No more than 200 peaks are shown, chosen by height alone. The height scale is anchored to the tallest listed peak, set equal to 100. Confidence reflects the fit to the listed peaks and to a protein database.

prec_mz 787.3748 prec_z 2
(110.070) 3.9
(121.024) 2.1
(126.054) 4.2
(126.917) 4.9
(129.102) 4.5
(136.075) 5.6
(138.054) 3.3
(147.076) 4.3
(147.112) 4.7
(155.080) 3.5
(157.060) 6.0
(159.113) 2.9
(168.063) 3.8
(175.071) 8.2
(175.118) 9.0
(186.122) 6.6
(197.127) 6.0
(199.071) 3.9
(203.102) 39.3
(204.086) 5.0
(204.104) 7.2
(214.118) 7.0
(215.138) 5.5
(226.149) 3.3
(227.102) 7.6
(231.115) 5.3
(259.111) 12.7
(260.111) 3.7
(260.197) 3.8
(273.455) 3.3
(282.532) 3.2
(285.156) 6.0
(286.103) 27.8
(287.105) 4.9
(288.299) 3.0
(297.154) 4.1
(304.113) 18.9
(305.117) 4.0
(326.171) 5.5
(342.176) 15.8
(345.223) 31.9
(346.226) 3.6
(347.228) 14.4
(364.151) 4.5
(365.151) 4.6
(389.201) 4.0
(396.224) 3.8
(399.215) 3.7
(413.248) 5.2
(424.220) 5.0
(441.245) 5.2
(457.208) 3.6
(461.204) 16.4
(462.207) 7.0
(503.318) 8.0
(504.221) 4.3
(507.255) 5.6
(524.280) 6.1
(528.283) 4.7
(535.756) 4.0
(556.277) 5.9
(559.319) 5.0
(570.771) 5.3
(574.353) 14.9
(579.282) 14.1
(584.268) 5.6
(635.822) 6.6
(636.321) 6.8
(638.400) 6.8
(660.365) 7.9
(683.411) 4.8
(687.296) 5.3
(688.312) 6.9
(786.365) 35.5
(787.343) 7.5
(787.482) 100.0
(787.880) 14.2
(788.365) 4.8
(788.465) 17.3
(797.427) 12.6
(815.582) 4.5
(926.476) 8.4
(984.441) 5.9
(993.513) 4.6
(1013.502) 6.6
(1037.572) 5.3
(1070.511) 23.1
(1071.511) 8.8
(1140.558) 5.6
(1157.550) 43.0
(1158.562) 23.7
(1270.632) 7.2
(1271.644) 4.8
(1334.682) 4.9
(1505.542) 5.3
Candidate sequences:
- SSEISGSEHTVDGIR | 0.99
Mods: none
Formula: C63H104N20O27
Share of listed intensity explained: 37%
Precursor neutral mass: 1572.735 Da
Cleavage: one end was not made by the enzyme
Order taken from the database: V11-D12, G13-I14
Peaks accounted for: imm(H) = 110.070; a2 = 147.076; b2-H2O = 157.060; b2 = 175.071; y1 = 175.118; b3-H2O = 286.103; b3-H2O 13C = 287.105; b3 = 304.113; b3 13C = 305.117; y3 = 345.223; y3 13C = 346.226; y7(2+) = 399.215; b5 = 504.221; y9(2+) = 507.255; y10(2+) = 535.756; y5 = 559.319; y11-NH3(2+) = 570.771; y11(2+) = 579.282; y12(2+) = 635.822; y12(2+) 13C = 636.321; y6 = 660.365; y7 = 797.427; y8 = 926.476; y9 = 1013.502; y10 = 1070.511; y10 13C = 1071.511; y11 = 1157.550; y11 13C = 1158.562; y12 = 1270.632; y12 13C = 1271.644

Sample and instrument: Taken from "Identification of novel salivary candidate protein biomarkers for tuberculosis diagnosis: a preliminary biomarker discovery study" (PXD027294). The sample material stems from Homo sapiens. Recorded for this sample: material: saliva. Digested with trypsin. The mass spectrometer used was Q Exactive, with HCD as the fragmentation method.